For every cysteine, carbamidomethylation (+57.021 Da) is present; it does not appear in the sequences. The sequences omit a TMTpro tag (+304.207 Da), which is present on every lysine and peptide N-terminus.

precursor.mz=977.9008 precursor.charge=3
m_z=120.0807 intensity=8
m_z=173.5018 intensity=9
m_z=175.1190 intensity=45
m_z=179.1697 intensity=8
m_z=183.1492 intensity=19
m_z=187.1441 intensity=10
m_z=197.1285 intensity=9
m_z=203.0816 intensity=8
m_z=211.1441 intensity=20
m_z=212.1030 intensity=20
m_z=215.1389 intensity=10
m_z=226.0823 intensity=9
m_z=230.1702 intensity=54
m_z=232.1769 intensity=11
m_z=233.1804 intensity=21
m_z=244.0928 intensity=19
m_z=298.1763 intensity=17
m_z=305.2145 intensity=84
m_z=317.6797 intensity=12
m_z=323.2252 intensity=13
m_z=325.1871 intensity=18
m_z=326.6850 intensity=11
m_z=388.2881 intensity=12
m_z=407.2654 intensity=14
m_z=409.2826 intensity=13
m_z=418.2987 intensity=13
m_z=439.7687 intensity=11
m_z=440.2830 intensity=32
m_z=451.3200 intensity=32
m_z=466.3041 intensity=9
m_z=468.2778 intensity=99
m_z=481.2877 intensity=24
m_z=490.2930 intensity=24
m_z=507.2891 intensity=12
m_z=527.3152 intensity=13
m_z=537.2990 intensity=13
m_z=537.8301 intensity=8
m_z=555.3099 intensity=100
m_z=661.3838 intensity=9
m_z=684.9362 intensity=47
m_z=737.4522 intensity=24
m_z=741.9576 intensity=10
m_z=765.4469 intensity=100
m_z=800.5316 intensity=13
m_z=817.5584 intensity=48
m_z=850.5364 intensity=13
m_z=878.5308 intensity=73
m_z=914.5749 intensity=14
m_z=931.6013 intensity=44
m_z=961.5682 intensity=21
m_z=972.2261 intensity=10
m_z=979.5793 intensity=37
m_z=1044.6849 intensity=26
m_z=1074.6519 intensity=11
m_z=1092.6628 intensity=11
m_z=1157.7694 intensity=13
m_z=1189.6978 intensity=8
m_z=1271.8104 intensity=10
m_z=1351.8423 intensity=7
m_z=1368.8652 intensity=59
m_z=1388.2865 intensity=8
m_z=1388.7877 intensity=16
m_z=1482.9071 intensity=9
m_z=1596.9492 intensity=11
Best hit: YSPLITINENNPNLINPIKR (99%)
Formula: C120[13C]14H221N31[15N]4O37
Theoretical neutral mass: 2930.6839 Da
Precursor error: -1.1 ppm
Intensity explained: 77%
Bond coverage: 15 of 19
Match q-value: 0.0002
Precursor neutral mass: 2930.681 Da
Marked peaks: {"y1": 175.1190, "internal PL-CO": 183.1492, "internal IT-CO": 187.1441, "internal IT-H2O": 197.1285, "internal PL": 211.1441, "internal NP": 212.1030, "internal IT": 215.1389, "internal NE-H2O": 226.0823, "internal NE": 244.0928, "internal SPL": 298.1763, "whole tag": 305.2145, "internal PNL": 325.1871, "y4²⁺": 409.2826, "a1": 440.2830, "y5²⁺": 466.3041, "b1": 468.2778, "a2": 527.3152, "b2-H2O": 537.2990, "b2": 555.3099, "y9²⁺": 684.9362, "a4": 737.4522, "y10²⁺": 741.9576, "b4": 765.4469, "y4-NH3": 800.5316, "y4": 817.5584, "a5": 850.5364, "b5": 878.5308, "y5-NH3": 914.5749, "y5": 931.6013, "b6-H2O": 961.5682, "parent-NH3³⁺": 972.2261, "b6": 979.5793, "y6": 1044.6849, "b7-H2O": 1074.6519, "b7": 1092.6628, "y7": 1157.7694, "y8": 1271.8104, "y9-NH3": 1351.8423, "y9": 1368.8652, "y10": 1482.9071, "y11": 1596.9492}

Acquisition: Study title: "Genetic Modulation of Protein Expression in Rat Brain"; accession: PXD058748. The sample originates from Rattus norvegicus. Experimental condition: material: whole brain. Protein cleavage by trypsin. Instrument and fragmentation method: Orbitrap Fusion, HCD.